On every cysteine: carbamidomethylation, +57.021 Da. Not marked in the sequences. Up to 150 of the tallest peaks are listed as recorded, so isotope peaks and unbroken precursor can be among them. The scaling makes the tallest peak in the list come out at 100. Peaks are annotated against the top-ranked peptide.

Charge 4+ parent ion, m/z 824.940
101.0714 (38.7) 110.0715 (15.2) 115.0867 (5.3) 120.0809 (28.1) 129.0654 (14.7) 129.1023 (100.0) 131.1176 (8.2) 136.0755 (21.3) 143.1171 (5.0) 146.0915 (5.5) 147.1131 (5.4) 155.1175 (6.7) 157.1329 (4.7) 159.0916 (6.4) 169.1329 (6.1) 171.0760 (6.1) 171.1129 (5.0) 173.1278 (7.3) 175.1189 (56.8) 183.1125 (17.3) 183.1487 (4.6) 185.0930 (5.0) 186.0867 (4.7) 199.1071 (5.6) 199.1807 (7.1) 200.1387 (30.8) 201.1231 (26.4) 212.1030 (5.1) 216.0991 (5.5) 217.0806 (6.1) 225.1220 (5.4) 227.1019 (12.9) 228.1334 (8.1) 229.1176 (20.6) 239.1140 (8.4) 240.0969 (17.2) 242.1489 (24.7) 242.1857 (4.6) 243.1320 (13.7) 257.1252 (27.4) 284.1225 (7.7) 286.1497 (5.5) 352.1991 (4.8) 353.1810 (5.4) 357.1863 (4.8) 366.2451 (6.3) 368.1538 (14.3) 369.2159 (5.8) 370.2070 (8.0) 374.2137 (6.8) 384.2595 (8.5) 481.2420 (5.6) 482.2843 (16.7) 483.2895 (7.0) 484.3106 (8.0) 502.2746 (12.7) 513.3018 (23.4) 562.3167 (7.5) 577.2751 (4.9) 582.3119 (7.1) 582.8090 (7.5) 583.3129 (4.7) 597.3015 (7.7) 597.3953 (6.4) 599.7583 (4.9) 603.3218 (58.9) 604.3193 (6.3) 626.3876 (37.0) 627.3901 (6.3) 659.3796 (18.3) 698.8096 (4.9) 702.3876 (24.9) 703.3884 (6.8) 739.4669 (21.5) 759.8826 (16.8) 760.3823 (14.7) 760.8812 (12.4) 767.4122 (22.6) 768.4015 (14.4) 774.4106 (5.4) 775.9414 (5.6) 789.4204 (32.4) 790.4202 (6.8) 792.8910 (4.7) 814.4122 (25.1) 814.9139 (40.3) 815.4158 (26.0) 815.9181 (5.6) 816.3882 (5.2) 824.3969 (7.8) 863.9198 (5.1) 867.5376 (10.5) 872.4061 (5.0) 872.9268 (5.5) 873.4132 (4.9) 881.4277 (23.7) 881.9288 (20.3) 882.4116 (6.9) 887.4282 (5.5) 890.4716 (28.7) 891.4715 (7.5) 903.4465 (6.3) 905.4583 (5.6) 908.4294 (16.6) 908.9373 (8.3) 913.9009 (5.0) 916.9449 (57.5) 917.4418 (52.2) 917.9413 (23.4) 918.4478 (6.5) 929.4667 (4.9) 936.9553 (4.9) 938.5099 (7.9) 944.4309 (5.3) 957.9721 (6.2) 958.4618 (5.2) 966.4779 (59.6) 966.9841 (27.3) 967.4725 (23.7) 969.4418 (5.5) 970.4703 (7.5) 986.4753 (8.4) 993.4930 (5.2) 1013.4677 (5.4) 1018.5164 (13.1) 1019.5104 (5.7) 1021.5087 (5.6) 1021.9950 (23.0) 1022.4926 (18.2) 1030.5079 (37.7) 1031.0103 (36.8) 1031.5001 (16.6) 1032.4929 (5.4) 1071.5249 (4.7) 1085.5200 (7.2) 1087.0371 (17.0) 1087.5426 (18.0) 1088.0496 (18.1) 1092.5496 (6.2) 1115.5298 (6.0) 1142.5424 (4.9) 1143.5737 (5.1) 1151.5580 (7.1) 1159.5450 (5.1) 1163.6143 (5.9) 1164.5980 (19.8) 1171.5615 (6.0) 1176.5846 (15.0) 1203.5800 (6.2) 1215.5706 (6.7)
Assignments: 175.12 (y1), 374.21 (y3), 502.27 (y4), 603.32 (y5), 702.39 (y6), 789.42 (y7), 890.47 (y8), 1018.52 (y9), 1176.58 (y11), 759.88 (y14 2+), 881.43 (y16 2+), 916.94 (y17 2+), 966.48 (y18 2+), 1030.51 (y19 2+), 1087.04 (y20 2+), 384.26 (b4), 513.30 (b5), 626.39 (b6), 739.47 (b7), 867.54 (b8), 562.32 (b10 2+), 286.15 (y2-NH3), 357.19 (y3-NH3), 872.41 (y16-H2O 2+), 872.93 (y16-NH3 2+), 908.43 (y17-NH3 2+), 957.97 (y18-NH3 2+), 1021.51 (y19-H2O 2+), 1022.00 (y19-NH3 2+), 366.25 (b4-H2O), 115.09 (a2), 143.12 (int. VA-CO), 171.11 (int. VA), 173.13 (int. VT-CO), 183.11 (int. VT-H2O), 186.09 (int. AN), 200.14 (int. AK), 201.12 (int. VT), 225.12 (int. LE-H2O), 228.13 (int. QV), 242.15 (int. LQ), 242.19 (int. KL), 243.13 (int. LE), 257.13 (int. QQ), 370.21 (int. LQQ), 483.29 (int. ILQQ), 484.31 (int. KLEI), 101.07 (imm(Q)), 627.39 (b6 iso1), 703.39 (y6 iso1), 760.38 (y14 2+ iso1), 760.88 (y14 2+ iso2), 790.42 (y7 iso1), 881.93 (y16 2+ iso1), 891.47 (y8 iso1), 908.94 (y17-NH3 2+ iso1), 917.44 (y17 2+ iso1), 917.94 (y17 2+ iso2), 918.45 (y17 2+ iso3), 966.98 (y18 2+ iso1), 1022.49 (y19-NH3 2+ iso1), 1031.01 (y19 2+ iso1), 1087.54 (y20 2+ iso1), 1088.05 (y20 2+ iso2)
Likeliest peptide: AAKLEILQQQLQVANEARDSAQTSVTQAQR isolated at M+1 (confidence 90%)
Modified residues: none
Chemical formula: C137H235N45O49
Calculated monoisotopic mass: 3294.7280 Da
Bond coverage: 20 of 29
From protein: Nuclear mitotic apparatus protein 1 (NUMA1, Q14980)
Location: 614-643
Protein's organism: Homo sapiens
Residues whose order the peaks leave open: A1-L4, N15-E16, A17-D19, S20-A21, A28-Q29

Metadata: Derived from Homo sapiens. Conditions of this sample: material: fibroblast cells; treatment: interleukin 1-beta; extract: nuclear protein fraction; method: data-dependent LC-MS/MS, Q Exactive, label-free. The proteins underwent trypsin digestion. The fragments were produced by HCD.